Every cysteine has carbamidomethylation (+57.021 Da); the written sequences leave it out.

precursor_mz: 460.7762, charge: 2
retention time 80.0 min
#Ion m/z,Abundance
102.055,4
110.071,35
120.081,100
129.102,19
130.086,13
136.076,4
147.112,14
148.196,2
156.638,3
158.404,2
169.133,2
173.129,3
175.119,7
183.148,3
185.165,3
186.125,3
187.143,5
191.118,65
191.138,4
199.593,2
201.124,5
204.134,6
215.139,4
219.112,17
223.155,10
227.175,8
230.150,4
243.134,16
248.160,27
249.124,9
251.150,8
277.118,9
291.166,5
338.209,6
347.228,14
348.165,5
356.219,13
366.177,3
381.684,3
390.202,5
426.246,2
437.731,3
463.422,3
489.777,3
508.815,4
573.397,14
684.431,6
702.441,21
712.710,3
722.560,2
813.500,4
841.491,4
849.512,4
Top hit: AFELLVTK
Confidence: 99%
Other candidates: none found
Precursor error: -0.0 ppm
Backbone bonds with an ion: 6 of 7
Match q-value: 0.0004
Protein match: RNA polymerase sigma factor (rpoE, Q1LKM4)
Protein positions: 21-28
Taxon: Cupriavidus metallidurans
Annotated peaks:
147.112: y_1
248.160: y_2
347.228: y_3
573.397: y_5
702.441: y_6
849.512: y_7
219.112: b_2
129.102: y_1-H2O
130.086: y_1-NH3
230.150: y_2-H2O
684.431: y_6-H2O
191.118: a_2
173.129: int VT-CO
201.124: int VT
215.139: int EL-CO
227.175: int LL
243.134: int EL
249.124: int FE-CO
277.118: int FE
338.209: int ELL-H2O
356.219: int ELL
390.202: int FEL
102.055: imm(E)
120.081: imm(F)

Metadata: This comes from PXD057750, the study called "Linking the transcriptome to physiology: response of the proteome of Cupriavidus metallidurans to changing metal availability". Origin (species): Cupriavidus metallidurans CH34. Experimental condition: medium: Tris-buffered mineral salt medium with sodium gluconate. Digest: trypsin. Mass spectrometer: Orbitrap Exploris 480. Fragmentation method: HCD.